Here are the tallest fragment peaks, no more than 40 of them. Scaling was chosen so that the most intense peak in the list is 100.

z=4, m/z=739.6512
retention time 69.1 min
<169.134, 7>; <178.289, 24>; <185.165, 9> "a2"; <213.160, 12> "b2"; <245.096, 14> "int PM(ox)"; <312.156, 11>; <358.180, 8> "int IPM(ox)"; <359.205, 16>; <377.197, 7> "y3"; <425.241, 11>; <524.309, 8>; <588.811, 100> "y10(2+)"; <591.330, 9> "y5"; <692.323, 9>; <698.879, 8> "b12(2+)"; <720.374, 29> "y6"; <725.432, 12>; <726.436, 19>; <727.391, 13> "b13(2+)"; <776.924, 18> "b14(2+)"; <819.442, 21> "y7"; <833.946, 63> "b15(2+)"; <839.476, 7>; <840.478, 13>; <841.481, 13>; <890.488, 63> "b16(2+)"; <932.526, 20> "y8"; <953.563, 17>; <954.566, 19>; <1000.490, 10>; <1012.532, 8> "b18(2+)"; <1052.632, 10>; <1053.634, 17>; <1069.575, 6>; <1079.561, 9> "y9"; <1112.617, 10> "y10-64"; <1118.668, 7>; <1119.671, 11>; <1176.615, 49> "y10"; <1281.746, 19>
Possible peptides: {"IVVDKEHYEVIAGVNIPM(ox)LVETLMAR": "90%"}
Modified residues: oxidation on M18
Monoisotopic mass: 2954.5609 Da
Precursor mass error: +5.0 ppm
Backbone bonds with an ion: 12 of 25
Taxon: Escherichia coli
Measured neutral mass: 2954.576 Da
Residues whose order the peaks leave open: I1-V2, V3-A12, T22-L23, M24-R26

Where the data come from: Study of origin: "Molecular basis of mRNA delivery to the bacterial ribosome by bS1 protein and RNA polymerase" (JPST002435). The material is from Escherichia coli. Whole-cell cross-linking of E. coli, RpoB pull-down, digestion, peptide size-exclusion chromatography fractionation; LC-MS/MS on Orbitrap Fusion Lumos. Experimental condition: fraction: peptide SEC fraction 6. Cleavage enzyme: trypsin. Precursors were fragmented using HCD; instrument: Orbitrap Fusion Lumos.